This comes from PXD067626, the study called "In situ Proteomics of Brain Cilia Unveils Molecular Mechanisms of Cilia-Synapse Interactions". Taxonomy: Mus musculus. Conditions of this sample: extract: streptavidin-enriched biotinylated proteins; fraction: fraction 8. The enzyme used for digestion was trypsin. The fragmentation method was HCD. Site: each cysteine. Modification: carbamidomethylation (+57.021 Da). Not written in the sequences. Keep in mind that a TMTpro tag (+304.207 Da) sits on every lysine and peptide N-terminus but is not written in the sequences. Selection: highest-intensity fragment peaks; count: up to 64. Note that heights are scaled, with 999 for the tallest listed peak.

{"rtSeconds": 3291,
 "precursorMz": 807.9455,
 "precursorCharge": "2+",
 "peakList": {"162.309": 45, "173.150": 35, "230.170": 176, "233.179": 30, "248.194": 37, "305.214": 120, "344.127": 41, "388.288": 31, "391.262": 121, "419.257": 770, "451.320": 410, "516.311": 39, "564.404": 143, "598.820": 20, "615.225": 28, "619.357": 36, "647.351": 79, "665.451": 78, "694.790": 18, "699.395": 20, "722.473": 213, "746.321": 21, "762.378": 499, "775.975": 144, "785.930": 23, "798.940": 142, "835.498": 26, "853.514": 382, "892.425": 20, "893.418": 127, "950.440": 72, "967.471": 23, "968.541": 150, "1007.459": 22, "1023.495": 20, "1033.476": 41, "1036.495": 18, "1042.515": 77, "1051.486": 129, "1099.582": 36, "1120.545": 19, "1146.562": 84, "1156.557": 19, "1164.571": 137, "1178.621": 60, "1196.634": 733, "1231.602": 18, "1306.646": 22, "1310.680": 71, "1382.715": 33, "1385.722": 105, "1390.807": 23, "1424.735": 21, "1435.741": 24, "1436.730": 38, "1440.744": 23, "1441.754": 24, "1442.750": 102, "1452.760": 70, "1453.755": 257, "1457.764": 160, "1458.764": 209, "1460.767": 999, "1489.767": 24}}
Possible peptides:
1. NPMDMGTIK	very strong
Theoretical neutral mass: 1613.8766 Da | Error: -0.1 ppm | Bonds covered: 8 of 8 | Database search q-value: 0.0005 | Residues the ladder does not order: none
Assignments: 419.257 is b1; 1196.634 is y8; 762.378 is b4; 451.320 is y1; 853.514 is y5; 722.473 is y4; 968.541 is y6; 564.404 is y2; 798.940 is precursor-H2O^2+; 1164.571 is b8; 1051.486 is b7; 893.418 is b5; 391.262 is a1; 305.214 is intact tag; 1146.562 is b8-H2O; 647.351 is b3; 665.451 is y3; 950.440 is b6; 1178.621 is y8-H2O; 344.127 is int PMD; 1033.476 is b7-H2O; 516.311 is b2; 1099.582 is y7; 619.357 is a3; 835.498 is y5-H2O; 1023.495 is a7; 598.820 is y8^2+